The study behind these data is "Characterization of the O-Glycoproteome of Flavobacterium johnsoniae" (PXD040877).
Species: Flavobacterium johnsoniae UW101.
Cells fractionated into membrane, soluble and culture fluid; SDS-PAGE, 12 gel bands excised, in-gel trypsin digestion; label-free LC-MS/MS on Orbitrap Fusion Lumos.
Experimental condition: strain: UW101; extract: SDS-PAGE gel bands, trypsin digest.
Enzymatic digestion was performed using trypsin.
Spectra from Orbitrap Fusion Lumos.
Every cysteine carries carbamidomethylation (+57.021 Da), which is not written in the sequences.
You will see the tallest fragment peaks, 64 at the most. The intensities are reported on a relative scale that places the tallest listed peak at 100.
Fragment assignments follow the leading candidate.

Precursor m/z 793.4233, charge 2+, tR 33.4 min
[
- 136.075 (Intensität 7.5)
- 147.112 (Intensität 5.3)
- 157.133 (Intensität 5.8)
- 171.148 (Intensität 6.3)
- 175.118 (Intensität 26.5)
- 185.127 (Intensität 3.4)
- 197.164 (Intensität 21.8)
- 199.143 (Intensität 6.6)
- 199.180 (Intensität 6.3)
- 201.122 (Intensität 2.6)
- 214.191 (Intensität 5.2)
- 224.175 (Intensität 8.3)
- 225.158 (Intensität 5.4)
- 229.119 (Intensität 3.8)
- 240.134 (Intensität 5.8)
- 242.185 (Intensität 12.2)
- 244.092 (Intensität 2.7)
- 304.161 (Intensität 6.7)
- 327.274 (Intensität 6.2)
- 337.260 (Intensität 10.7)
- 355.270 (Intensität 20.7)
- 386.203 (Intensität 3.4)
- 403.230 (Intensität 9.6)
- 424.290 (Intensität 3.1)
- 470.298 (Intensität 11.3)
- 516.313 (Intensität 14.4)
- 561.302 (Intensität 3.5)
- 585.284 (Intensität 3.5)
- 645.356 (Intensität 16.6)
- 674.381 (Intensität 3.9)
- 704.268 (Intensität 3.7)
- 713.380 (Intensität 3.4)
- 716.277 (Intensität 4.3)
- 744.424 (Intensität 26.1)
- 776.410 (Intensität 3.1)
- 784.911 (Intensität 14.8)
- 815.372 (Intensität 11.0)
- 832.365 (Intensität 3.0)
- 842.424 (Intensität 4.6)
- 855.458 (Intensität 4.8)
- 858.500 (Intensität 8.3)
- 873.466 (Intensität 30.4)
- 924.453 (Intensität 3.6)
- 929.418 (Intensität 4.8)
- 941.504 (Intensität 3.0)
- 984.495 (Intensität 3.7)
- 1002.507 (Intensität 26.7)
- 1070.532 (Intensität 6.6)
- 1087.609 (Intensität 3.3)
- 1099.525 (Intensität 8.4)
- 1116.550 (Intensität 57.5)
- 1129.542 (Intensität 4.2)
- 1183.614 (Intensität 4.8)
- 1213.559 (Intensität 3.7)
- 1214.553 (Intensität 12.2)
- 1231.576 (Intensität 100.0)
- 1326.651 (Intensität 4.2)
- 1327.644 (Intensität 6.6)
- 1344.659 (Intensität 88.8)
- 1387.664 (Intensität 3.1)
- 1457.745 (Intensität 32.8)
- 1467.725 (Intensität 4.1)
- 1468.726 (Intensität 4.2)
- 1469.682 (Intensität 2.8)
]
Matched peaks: 175.118 is y1, 304.161 is y2, 403.230 is y3, 516.313 is y4, 645.356 is y5, 744.424 is y6, 873.466 is y7, 1002.507 is y8, 1116.550 is y9, 1231.576 is y10, 1344.659 is y11, 1457.745 is y12, 242.185 is b2, 355.270 is b3, 470.298 is b4, 713.380 is b6, 842.424 is b7, 1070.532 is b9, 1183.614 is b10, 386.203 is y3-NH3, 855.458 is y7-H2O, 984.495 is y8-H2O, 1099.525 is y9-NH3, 1213.559 is y10-H2O, 1214.553 is y10-NH3, 1326.651 is y11-H2O, 1327.644 is y11-NH3, 224.175 is b2-H2O, 225.158 is b2-NH3, 337.260 is b3-H2O, 214.191 is a2, 327.274 is a3, 784.911 is prec-NH3++, 201.122 is internal-ID-CO, 229.119 is internal-ID, 244.092 is internal-NE
Best hit: KLIDNEEVEIVER - high
Calculated monoisotopic mass: 1584.8359 Da
Bond coverage: 12 of 12
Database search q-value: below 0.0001
Source protein: Zinc finger, SWIM domain protein (Fjoh_4732, A5FAP2)
Residues: 377-389
Protein's organism: Flavobacterium johnsoniae
Precursor neutral mass: 1584.832 Da
Stretches of unproven order: none